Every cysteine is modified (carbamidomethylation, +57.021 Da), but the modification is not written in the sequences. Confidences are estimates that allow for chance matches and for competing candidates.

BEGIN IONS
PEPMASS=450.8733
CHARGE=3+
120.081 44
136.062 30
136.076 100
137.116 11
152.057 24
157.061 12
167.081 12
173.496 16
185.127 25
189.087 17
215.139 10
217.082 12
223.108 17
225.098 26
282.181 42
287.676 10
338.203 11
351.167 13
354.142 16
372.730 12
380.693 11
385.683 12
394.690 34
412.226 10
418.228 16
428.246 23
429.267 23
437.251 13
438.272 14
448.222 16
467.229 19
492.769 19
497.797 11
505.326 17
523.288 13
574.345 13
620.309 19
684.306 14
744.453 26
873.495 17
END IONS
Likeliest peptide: YSEEGLS(ph)PSK(+8)R(+10), confident, 98%
Elemental formula: C41[13C]12H86N9[15N]6O23P | Monoisotopic mass: 1349.5983 Da | Precursor mass error: -0.2 ppm | Matched intensity: 33% | Backbone bonds with an ion: 2 of 10 | Source protein: Bromodomain adjacent to zinc finger domain protein 2A (BAZ2A, Q9UIF9) | Position in protein: 1777-1787 | Taxon: Homo sapiens | Neutral mass: 1349.598 Da
Ion assignments: immonium Y 136.076, y1 185.127, a2 223.108, y5-98^2 287.676, y7-98^2 372.730, precursor-98^3 418.228, y8-98^2 437.251, y4 505.326, y5-98 574.345, y7-98 744.453, y8-98 873.495

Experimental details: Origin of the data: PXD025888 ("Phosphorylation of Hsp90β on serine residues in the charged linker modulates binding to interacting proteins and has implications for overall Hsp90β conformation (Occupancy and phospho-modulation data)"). The sample analysed here came from Homo sapiens. The measurements were made on Orbitrap Fusion.